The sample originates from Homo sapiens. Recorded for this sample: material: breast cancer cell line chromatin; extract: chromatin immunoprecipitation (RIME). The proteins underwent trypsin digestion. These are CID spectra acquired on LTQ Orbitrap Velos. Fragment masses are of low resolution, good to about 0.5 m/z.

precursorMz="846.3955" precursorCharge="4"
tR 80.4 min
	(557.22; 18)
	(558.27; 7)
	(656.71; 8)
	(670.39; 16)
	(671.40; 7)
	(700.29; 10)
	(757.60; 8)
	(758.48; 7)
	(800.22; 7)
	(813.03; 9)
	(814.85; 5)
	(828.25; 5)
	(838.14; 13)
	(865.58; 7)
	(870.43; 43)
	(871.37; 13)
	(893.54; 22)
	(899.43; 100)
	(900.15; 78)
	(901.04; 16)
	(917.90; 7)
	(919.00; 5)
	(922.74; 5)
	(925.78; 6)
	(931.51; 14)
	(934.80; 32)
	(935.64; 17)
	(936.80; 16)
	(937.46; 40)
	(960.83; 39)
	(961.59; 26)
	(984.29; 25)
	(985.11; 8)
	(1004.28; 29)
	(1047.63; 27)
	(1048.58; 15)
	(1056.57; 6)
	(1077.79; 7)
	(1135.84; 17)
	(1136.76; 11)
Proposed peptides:
1. ENMEAISPLKN[+0.9840]GMVEDWDSFQAILDHTYK | low, 45%
2. ENMEAISPLKNGMVEDWDSFQ[+0.9840]AILDHTYK | very low, 30%
3. another sequence or form | very low, 25%
Too few site-determining ions to place the modification firmly.
Neutral mass: 3381.553 Da
Fragment matches (best match): 899.43: y23^3+, 960.83: y25^3+ or y8, 934.80: y15^2+, 984.29: y16^2+, 557.22: b5-18 or b10^2+, 1135.84: y19^2+, 670.39: b6-18, 671.40: b6-18 13C, 800.22: y20^3+